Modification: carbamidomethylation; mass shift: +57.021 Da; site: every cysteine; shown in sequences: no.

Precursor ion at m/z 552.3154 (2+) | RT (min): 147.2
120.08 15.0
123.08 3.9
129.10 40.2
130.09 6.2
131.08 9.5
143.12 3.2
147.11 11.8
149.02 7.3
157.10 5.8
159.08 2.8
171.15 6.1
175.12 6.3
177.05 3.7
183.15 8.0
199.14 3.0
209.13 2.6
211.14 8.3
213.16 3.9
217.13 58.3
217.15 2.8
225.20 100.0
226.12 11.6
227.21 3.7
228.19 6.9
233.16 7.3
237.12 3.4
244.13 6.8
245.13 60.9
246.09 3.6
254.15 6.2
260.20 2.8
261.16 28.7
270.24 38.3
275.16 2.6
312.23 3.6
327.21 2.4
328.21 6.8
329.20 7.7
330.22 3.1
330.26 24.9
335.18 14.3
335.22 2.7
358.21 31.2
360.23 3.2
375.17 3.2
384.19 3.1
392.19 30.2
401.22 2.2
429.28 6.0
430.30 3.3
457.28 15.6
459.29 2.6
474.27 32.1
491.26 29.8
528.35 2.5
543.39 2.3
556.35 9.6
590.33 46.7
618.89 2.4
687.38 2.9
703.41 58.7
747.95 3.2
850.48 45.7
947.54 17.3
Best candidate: [Carbamyl]-LPFIVVMNK
Conf.: 0.99
Not ruled out: n/a
Monoisotopic mass: 1102.6209 Da; Error: -4.2 ppm; Protein: GPN-loop GTPase 1 (GPN1, Q9HCN4); Protein's organism: Homo sapiens; Neutral mass: 1102.616 Da
Peak labels: 120.08 -> imm. F | 129.10 -> a1 | 130.09 -> y1-NH3 | 147.11 -> y1 | 157.10 -> b1 | 171.15 -> int. VV-CO | 199.14 -> int. VV | 213.16 -> int. IV | 217.13 -> int. PF-CO | 244.13 -> y2-NH3 | 245.13 -> int. PF | 246.09 -> int. MN | 254.15 -> b2 | 261.16 -> y2 | 312.23 -> int. IVV | 358.21 -> int. PFI | 360.23 -> int. FIV | 375.17 -> y3-NH3 | 392.19 -> y3 | 401.22 -> b3 | 457.28 -> int. PFIV | 459.29 -> int. FIVV | 474.27 -> y8++ | 491.26 -> y4 | 556.35 -> int. PFIVV | 590.33 -> y5 | 687.38 -> int. PFIVVM | 703.41 -> y6 | 850.48 -> y7 | 947.54 -> y8

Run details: The analysed material came from Homo sapiens. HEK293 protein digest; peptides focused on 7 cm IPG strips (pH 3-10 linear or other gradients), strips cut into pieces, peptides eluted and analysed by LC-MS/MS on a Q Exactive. The sample: run type: fraction series; strain: HEK293; material: cells; dose: 1 mg peptide; fraction: 04. Protease for the digest: trypsin. The technique used to fragment the peptides was HCD.